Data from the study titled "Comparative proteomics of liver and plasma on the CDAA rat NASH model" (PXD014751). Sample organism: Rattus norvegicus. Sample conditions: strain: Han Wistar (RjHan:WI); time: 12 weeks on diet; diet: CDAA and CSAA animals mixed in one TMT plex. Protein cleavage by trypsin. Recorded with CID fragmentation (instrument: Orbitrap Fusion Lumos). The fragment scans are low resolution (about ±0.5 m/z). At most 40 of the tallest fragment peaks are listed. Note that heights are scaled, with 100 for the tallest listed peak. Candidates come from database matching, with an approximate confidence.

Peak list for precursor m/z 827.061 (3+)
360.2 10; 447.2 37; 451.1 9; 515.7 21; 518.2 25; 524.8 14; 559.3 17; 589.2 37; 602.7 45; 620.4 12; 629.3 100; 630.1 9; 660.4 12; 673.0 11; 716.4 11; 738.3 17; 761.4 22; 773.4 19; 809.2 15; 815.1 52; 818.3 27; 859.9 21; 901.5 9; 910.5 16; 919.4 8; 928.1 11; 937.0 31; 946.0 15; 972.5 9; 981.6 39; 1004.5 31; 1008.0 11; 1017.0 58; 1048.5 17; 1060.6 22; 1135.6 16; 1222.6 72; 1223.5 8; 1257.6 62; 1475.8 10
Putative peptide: (tmt)-ASVDSETESSPGVNETAAASGQR
Est. probability: 99%
Modifications: a TMT 6/10/11-plex tag on the N-terminus; Theoretical neutral mass: 2478.1673 Da; Bond coverage: 12 of 22; Protein match: mRNA cap guanine-N(7) methyltransferase (Rnmt, Q5U2U7); Position in protein: 7-29; Taxon: Rattus norvegicus; Precursor neutral mass: 2478.161 Da; Order not fixed by the main ion series: A1-E6, P11-V13, N14-E15, G21-R23
Peak labels: 360.2 y3; 447.2 y4; 518.2 y5; 589.2 y6; 660.4 y7; 761.4 y8; 1004.5 y10; 1257.6 y13; 629.3 y13^2; 673.0 y14^2; 716.4 y15^2; 818.3 b6; 919.4 b7; 1048.5 b8; 524.8 b8^2; 1135.6 b9; 1222.6 b10; 1475.8 b13; 738.3 b13^2; 859.9 b15^2; 910.5 b16^2; 946.0 b17^2; 981.6 b18^2; 1017.0 b19^2; 1060.6 b20^2; 620.4 y13-H2O^2; 937.0 b17-H2O^2; 972.5 b18-H2O^2; 1008.0 b19-H2O^2; 901.5 b7-H2O or b16-H2O^2; 1223.5 b10 iso1